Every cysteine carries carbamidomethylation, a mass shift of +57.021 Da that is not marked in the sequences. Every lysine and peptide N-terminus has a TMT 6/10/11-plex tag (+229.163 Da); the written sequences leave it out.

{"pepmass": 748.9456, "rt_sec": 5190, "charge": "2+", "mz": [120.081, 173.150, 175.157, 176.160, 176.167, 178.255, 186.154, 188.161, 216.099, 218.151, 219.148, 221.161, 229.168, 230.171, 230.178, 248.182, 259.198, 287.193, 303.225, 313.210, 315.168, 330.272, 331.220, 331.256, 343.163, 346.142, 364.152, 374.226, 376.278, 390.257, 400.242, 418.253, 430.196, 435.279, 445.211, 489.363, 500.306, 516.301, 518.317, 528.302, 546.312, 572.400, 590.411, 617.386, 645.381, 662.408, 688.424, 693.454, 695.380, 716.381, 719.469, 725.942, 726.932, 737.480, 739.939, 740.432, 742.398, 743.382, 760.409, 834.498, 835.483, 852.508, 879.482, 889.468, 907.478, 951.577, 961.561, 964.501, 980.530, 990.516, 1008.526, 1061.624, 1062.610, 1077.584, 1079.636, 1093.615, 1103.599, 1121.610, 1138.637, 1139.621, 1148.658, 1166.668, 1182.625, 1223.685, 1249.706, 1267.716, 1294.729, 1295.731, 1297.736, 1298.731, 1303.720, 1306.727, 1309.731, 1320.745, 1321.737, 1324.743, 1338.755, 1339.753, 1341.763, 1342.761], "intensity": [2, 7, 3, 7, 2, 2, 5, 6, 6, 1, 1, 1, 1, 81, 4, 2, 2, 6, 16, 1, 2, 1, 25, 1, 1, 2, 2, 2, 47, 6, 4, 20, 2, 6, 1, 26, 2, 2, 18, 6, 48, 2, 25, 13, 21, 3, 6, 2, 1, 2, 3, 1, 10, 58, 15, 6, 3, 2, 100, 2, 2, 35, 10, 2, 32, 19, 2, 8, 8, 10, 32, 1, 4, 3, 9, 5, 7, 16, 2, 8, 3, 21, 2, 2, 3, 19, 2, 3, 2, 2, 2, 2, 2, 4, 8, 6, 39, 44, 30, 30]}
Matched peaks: 376.278 y1 +K, 489.363 y2 +L, 590.411 y3 +T, 737.480 y4 +F, 852.508 y5 +D, 951.577 y6 +V, 1079.636 y7 +Q, 1166.668 y8 +S, 331.220 b1 +T, 418.253 b2 +S, 546.312 b3 +Q, 645.381 b4 +V, 760.409 b5 +D, 907.478 b6 +F, 1008.526 b7 +T, 1121.610 b8 +L, 572.400 y3-H2O, 719.469 y4-H2O, 834.498 y5-H2O, 835.483 y5-NH3, 1061.624 y7-H2O, 1062.610 y7-NH3, 1148.658 y8-H2O, 400.242 b2-H2O, 528.302 b3-H2O, 742.398 b5-H2O, 743.382 b5-NH3, 889.468 b6-H2O, 990.516 b7-H2O, 1103.599 b8-H2O, 303.225 a1, 390.257 a2, 518.317 a3, 617.386 a4, 879.482 a6, 980.530 a7, 1093.615 a8, 739.939 precursor-H2O(2+), 740.432 precursor-NH3(2+), 216.099 int. SQ, 315.168 int. SQV, 343.163 int. QVD, 346.142 int. DFT-H2O, 364.152 int. DFT, 430.196 int. SQVD, 120.081 imm F, 230.171 cleaved tag
Peptide: TSQVDFTLK
Confidence: 99%
PTMs: only the fixed ones
Molecular formula: C62[13C]8H115N13[15N]2O20
Monoisotopic mass: 1495.8652 Da
Error: +7.6 ppm
Matched intensity: 71%
Cleavages seen: 8 of 8
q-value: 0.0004
Protein's organism: Desulfitobacterium hafniense
Residues whose order the peaks leave open: none

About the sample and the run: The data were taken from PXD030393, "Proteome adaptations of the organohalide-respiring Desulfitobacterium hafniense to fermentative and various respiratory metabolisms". Species of origin: Desulfitobacterium hafniense DCB-2. Recorded for this sample: strain: DCB-2; material: cells; extract: OFF-Gel peptide fraction; fraction: 09. The proteins underwent trypsin digestion. These are HCD spectra acquired on Orbitrap Fusion Lumos.